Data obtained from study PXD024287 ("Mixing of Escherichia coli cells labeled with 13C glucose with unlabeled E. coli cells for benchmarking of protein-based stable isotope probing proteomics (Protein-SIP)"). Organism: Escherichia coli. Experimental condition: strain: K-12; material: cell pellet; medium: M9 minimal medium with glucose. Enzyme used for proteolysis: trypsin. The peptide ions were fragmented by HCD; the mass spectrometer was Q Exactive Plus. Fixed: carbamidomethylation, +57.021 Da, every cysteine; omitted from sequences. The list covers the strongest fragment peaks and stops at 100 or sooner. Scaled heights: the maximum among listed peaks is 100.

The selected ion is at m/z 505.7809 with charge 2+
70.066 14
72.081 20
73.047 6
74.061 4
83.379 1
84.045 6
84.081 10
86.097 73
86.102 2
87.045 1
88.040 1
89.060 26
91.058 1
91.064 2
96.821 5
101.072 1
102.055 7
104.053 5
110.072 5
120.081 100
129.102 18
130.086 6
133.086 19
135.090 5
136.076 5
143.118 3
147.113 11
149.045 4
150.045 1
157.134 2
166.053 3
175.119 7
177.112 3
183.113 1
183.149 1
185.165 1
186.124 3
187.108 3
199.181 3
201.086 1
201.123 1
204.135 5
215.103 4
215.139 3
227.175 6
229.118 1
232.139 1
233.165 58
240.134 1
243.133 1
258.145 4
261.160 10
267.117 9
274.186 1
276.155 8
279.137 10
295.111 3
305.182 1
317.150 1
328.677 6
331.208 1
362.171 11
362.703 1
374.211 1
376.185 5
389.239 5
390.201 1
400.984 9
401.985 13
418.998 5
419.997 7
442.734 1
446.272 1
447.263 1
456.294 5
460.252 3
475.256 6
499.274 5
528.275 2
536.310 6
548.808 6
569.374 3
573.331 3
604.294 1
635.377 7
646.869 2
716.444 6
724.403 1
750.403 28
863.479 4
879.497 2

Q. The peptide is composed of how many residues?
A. 8 residues in total.

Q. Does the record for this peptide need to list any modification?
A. Nope.

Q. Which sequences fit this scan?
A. {"FLDVFIEK": "almost certain, 99%"}

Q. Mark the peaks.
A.
y1	147.113
y2	276.155
y3	389.239
y4	536.310
y5	635.377
y6	750.403
y7	863.479
b2	261.160
b3	376.185
b4	475.256
y1-H2O	129.102
y1-NH3	130.086
y2-H2O	258.145
a2	233.165
a4	447.263
int DV-CO	187.108
int LD-CO	201.123
int DV	215.103
int IE-CO	215.139
int LD	229.118
int IE	243.133
int DVF	362.171
int FIE	390.201
Imm-V	72.081
Imm-E-H2O	84.045
Imm-K-NH3	84.081
Imm-L/I	86.097
Imm-D	88.040
Imm-E	102.055
Imm-F	120.081

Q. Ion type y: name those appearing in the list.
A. y1, y2, y3, y4, y5, y6 and y7.

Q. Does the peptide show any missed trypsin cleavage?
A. The peptide contains none.